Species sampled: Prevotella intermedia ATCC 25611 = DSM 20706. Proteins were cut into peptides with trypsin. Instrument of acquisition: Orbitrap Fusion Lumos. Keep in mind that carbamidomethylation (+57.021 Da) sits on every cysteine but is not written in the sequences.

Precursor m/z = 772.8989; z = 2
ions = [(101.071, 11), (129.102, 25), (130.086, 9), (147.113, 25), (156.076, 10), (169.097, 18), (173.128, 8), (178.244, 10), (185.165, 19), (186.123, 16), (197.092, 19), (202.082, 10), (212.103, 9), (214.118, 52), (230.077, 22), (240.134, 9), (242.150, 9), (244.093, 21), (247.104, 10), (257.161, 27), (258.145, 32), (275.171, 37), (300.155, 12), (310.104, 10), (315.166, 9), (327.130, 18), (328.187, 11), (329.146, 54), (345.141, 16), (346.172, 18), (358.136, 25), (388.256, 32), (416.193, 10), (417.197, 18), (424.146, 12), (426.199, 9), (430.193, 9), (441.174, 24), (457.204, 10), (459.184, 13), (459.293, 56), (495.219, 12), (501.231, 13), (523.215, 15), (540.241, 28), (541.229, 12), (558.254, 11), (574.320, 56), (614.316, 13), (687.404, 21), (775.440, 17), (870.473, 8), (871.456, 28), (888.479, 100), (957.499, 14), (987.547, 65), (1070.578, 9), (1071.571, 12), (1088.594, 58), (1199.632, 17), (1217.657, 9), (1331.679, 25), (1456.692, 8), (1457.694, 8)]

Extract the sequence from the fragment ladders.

Precursor record: m/z 772.8989 | charge 2+ | neutral mass 1543.783 Da.

We read the y series from the C-terminus, starting from water plus a proton (19.018):
y1 147.113: +128.095 = K
y2 275.171: +128.058 = Q
y3 388.256: +113.085 = L/I
y4 459.293: +71.037 = A
y5 574.320: +115.027 = D
y6 687.404: +113.084 = L/I
y8 888.479: +201.075 = a mass that would fit N + S
y9 987.547: +99.068 = V
y10 1088.594: +101.047 = T
y12 1331.679: +243.085 = a mass that would fit D + Q, or E + N, or G + W
Gap between the last y ion and the whole peptide (MH+): 213.11 = a mass that would fit G + R, or N + V

b ladder (N-terminus first), start = proton (1.007):
b2 214.118: +213.111 = a mass that would fit G + R, or N + V
b3 329.146: +115.028 = D
b4 457.204: +128.058 = Q
b5 558.254: +101.050 = T

The steps fix <gap 213.111>DQTV<gap 201.075>LDALQK, where a mass stands for residues that they leave open. Any L could be I.

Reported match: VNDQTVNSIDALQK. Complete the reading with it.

VN accounts for the 213.111 gap (calc. 213.111).
NS accounts for the 201.075 gap (calc. 201.075).
Calculated mass 1543.784 Da; observed 1543.783 Da.

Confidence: 0.99
Peak labels: 147.11 y1 | 275.17 y2 | 388.26 y3 | 459.29 y4 | 574.32 y5 | 687.40 y6 | 888.48 y8 | 987.55 y9 | 1088.59 y10 | 1331.68 y12 | 214.12 b2 | 329.15 b3 | 457.20 b4 | 558.25 b5 | 129.10 y1-18 | 130.09 y1-17 | 257.16 y2-18 | 258.15 y2-17 | 870.47 y8-18 | 871.46 y8-17 | 1070.58 y10-18 | 1071.57 y10-17 | 1199.63 y11-17 | 197.09 b2-17 | 540.24 b5-18 | 541.23 b5-17 | 186.12 a2 | 202.08 NS internal | 230.08 ND internal | 242.15 LQ internal | 244.09 DQ internal | 300.16 IDA internal | 315.17 TVN internal | 327.13 DQT-18 internal | 345.14 DQT internal | 358.14 NDQ internal | 430.19 NSID internal | 459.18 NDQT internal | 101.07 immonium Q